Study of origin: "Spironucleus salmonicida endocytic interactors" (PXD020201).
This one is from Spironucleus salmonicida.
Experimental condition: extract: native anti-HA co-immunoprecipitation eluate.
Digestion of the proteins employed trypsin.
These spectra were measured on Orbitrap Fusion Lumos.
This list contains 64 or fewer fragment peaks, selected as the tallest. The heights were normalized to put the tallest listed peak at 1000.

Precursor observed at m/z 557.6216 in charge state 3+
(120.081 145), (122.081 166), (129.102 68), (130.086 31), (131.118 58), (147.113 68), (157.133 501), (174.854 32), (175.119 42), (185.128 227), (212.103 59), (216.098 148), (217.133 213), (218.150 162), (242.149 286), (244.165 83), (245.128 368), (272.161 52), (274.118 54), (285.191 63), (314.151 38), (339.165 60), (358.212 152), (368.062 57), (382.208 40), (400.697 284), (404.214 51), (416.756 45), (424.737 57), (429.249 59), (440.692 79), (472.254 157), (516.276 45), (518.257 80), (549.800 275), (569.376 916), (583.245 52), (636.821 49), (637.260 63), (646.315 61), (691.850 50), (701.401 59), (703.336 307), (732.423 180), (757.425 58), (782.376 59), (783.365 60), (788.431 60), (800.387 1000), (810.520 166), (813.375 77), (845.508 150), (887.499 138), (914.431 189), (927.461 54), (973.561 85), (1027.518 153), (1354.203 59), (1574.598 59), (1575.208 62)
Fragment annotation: y1 +K (147.113); y2 +A (218.150); y4 +GE (404.214); y5 +N (518.257); y6 +Q (646.315); y7 +G (703.336); y8 +P (800.387); y8 2+ (400.697); y9 +N (914.431); y10 +I (1027.518); b2 +AI (185.128); b3 +S (272.161); b7 (757.425); y1-H2O (129.102); y1-NH3 (130.086); y8-H2O (782.376); y8-NH3 (783.365); b4-H2O (382.208); a2 (157.133); a3 (244.165); int. NP (212.103); int. SQ (216.098); int. PF-CO (217.133); int. PF (245.128); int. PFI (358.212); int. PFIN (472.254); int. PGQNGE (583.245); immonium F (120.081)
Leading candidate: AISQPFINPGQNGEAK - very high, 99%
Formula: C73H115N21O24
Calculated monoisotopic mass: 1669.8424 Da
Mass error: +0.4 ppm
Intensity explained: 57%
Bonds covered: 11 of 15
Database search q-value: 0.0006
Source protein: Uncharacterized protein (SS50377_18315, V6LMQ9)
Protein positions: 1033-1048
Taxon: Spironucleus salmonicida